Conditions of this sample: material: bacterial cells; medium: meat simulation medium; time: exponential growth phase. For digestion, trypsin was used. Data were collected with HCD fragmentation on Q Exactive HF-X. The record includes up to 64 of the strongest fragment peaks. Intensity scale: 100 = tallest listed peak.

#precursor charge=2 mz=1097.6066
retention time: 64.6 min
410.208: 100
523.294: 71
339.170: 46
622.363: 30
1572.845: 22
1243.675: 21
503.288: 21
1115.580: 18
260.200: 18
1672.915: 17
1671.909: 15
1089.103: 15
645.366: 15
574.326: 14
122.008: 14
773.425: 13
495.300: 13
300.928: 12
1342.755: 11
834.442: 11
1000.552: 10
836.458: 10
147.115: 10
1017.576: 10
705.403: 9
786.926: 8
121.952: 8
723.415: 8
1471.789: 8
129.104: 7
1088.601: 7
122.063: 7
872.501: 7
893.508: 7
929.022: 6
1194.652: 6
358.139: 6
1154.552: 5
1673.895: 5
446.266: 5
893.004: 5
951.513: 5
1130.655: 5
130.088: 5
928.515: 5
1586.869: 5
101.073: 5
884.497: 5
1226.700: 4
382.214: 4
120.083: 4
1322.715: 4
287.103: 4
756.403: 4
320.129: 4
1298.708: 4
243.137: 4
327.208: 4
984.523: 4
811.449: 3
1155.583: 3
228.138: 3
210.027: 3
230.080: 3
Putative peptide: [Gln->pyro-Glu]-QVQAIVTEVKDQVQAAGGEIK
Assignment confidence: secure
Modified residues: cyclisation to pyroglutamate on the N-terminus
Molecular formula: C95H160N26O33
Theoretical neutral mass: 2193.1641 Da
Share of listed intensity explained: 85%
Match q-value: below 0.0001
Measured neutral mass: 2193.199 Da
Order taken from the database: Q1-Q3, G18-E19
Identified fragments: 101.07 is immonium Q, 129.10 is y1-H2O, 130.09 is y1-NH3, 147.12 is y1, 228.14 is internal-VQ, 243.14 is internal-EI, 260.20 is y2, 339.17 is b3, 382.21 is a4, 410.21 is b4, 446.27 is y4, 495.30 is a5, 503.29 is y5, 523.29 is b5, 574.33 is y6, 622.36 is b6, 645.37 is y7, 705.40 is b7-H2O, 723.42 is b7, 756.40 is y8-NH3, 773.43 is y8, 786.93 is y15++, 834.44 is b8-H2O, 836.46 is y16++, 872.50 is y9, 884.50 is y17-NH3++, 893.00 is y17++, 893.51 is y17++ isotope, 928.52 is y18++, 929.02 is y18++ isotope, 951.51 is b9, 1000.55 is y10, 1088.60 is precursor-H2O++, 1089.10 is precursor-NH3++, 1115.58 is y11, 1194.65 is b11, 1243.68 is y12, 1322.72 is b12, 1342.76 is y13, 1471.79 is y14, 1572.85 is y15, 1671.91 is y16, 1672.92 is y16 isotope, 1673.90 is b16-H2O